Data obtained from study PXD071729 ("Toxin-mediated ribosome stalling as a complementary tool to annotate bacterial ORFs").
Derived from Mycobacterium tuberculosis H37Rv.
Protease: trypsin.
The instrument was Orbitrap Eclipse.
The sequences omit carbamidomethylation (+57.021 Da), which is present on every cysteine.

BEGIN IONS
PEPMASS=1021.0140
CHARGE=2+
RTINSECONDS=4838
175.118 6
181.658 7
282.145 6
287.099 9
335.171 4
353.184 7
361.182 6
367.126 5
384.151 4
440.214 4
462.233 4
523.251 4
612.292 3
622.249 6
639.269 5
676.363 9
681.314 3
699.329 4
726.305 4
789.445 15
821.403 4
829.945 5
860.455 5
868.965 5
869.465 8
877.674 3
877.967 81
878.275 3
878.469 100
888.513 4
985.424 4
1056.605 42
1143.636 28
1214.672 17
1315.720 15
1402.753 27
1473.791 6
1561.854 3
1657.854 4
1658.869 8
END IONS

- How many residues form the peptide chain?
  21 residues in total.

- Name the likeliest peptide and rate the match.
  * GDNPPSASTASPAVLTLTGER (99%)

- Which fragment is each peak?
  y1 175.12 | internal PPS 282.15 | b3 287.10 | internal PPSA 353.18 | y3 361.18 | b4-17 367.13 | b4 384.15 | internal PPSAS 440.21 | y4 462.23 | b7-17 622.25 | b7 639.27 | y6 676.36 | b8 726.31 | y7 789.45 | y18-18(2+) 868.97 | y18-18(2+) 13C 869.47 | y18(2+) 877.97 | y18(2+) 13C 878.47 | y8 888.51 | b11 985.42 | y10 1056.61 | y11 1143.64 | y12 1214.67 | y13 1315.72 | y14 1402.75 | y15 1473.79

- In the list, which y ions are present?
  y1, y3, y4, y6, y7, y8, y10, y11, y12, y13, y14, y15 and y18.

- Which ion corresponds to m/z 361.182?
  The ion observed at m/z 361.182 is y3. It represents the last 3 residues (GER), charge 1+.

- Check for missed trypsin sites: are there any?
  None were missed.

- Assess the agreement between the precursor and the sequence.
  With a calculated m/z of 1021.0135, the error comes to +0.5 ppm.